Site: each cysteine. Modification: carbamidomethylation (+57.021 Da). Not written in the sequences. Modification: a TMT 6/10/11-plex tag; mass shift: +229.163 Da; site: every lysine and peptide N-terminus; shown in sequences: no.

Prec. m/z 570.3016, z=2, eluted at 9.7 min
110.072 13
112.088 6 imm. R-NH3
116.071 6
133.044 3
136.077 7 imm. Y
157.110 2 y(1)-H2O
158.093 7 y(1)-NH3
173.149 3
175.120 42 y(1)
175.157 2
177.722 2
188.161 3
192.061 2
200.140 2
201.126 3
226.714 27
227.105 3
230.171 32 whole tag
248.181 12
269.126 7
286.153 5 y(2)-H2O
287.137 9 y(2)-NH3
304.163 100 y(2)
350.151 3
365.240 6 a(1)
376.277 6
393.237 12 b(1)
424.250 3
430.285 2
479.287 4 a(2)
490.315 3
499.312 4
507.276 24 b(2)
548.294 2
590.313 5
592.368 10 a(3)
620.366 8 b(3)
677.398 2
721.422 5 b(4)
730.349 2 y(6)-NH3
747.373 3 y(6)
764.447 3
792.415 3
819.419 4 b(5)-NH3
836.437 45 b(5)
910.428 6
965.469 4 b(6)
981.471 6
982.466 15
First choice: YNITDER [0.99]
Formula: C46[13C]4H79N12[15N]O17 | Precursor error: +5.7 ppm | Intensity explained: 69% | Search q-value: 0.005 | Observed mass: 1138.589 Da

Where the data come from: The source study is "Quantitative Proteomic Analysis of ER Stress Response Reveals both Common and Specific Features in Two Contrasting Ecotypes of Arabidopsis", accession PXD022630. Organism(s): Arabidopsis thaliana. Conditions of this sample: material: whole seedlings. Enzymatic digestion was performed using trypsin. The spectra come from Q Exactive, and fragmentation was by HCD.